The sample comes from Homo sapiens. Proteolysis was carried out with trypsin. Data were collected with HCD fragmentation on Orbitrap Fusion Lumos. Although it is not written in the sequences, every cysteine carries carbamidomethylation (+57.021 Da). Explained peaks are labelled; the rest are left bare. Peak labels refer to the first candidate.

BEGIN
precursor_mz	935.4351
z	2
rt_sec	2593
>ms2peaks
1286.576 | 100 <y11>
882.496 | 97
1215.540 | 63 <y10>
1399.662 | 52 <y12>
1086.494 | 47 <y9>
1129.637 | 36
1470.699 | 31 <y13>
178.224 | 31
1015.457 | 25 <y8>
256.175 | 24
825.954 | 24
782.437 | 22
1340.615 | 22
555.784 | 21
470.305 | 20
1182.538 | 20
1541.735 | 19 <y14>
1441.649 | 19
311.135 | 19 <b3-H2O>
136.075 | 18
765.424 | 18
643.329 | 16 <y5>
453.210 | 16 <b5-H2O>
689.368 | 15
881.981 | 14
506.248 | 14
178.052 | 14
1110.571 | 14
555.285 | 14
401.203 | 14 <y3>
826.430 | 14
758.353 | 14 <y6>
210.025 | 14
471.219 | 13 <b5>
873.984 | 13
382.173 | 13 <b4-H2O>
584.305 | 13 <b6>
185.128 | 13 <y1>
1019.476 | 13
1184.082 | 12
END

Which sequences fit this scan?
EAQAALAEAQEDLESER[+10.0083] 0.99